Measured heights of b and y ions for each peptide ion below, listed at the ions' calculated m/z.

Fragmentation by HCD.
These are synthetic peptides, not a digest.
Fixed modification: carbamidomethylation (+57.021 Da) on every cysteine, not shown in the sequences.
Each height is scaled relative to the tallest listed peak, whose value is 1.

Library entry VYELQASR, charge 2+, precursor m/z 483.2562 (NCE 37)
BEGIN PEAKS
    175.119/0.14 <y1>
    262.151/0.07 <y2>
    263.139/0.23 <b2>
    333.188/0.17 <y3>
    392.182/0.05 <b3>
    461.247/0.28 <y4>
    574.331/0.61 <y5>
    703.373/1.00 <y6>
    866.437/0.37 <y7>
END PEAKS

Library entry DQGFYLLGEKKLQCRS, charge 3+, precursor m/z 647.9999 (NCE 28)
BEGIN PEAKS
    106.050/0.03 <y1>
    244.093/0.28 <b2>
    301.114/0.13 <b3>
    396.213/0.02 <y6++>
    448.183/0.03 <b4>
    460.261/0.04 <y7++>
    524.782/0.01 <y8++>
    550.240/0.02 <y4>
    553.293/0.15 <y9++>
    609.835/0.16 <y10++>
    663.324/0.05 <y5>
    666.377/0.20 <y11++>
    747.909/0.41 <y12++>
    791.419/0.04 <y6>
    821.443/0.17 <y13++>
    849.953/1.00 <y14++>
    918.975/0.02 <b15++>
    1105.578/0.02 <y9>
END PEAKS

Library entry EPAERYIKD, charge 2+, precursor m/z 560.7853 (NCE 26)
BEGIN PEAKS
    262.140/0.82 <y2>
    494.267/0.45 <b8++>
    496.264/1.00 <y8++>
    859.431/0.27 <b7>
    894.468/0.09 <y7>
END PEAKS